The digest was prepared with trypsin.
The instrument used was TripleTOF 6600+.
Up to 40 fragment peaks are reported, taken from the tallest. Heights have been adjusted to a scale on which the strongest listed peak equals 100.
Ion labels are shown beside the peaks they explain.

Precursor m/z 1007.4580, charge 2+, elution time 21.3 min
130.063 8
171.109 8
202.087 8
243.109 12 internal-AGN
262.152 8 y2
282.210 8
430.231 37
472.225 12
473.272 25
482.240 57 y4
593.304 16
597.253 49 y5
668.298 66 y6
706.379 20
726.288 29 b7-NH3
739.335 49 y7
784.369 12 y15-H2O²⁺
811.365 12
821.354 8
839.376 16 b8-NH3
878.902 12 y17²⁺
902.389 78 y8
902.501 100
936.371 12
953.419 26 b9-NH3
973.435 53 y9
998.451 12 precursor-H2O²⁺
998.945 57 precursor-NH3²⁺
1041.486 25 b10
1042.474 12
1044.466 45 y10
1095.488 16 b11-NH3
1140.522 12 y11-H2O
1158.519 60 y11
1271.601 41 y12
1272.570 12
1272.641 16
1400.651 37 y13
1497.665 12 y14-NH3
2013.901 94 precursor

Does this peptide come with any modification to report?
No, none to report.

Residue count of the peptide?
19 residues.

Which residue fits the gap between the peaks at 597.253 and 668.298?
With a residue mass of 71.037, alanine (A) matches the gap of 71.045.

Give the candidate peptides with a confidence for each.
WAGNANELNAAYAADGYSR
How sure: confident, 99%
Next best: none in contention